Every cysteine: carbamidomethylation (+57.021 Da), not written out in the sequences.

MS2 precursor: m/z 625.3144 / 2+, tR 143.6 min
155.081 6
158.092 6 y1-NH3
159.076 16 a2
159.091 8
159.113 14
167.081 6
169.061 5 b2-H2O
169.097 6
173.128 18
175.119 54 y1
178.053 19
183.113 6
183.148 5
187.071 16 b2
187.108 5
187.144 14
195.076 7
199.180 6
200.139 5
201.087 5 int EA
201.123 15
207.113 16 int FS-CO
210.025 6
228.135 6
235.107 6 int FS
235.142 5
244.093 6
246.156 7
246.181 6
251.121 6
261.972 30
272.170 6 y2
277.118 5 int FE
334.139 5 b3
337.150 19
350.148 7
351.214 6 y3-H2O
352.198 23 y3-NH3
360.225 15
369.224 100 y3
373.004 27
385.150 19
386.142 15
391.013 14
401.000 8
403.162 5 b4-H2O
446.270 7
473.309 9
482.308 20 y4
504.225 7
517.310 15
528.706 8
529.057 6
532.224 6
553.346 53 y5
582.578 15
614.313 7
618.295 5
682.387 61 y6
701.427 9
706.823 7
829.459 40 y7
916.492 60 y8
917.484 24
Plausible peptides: {"EGFSFEALPPR": 0.99}
Modifications: none | Formula: C58H84N14O17 | Precursor mass error: +0.3 ppm | Protein match: A disintegrin and metalloproteinase with thrombospondin motifs 5 (Adamts5, Q9R001) | Location: 196-206 | Measured neutral mass: 1248.614 Da

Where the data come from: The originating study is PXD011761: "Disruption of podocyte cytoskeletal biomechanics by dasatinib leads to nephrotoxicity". The sample material stems from Mus musculus. Digest: trypsin. Instrument = Q Exactive.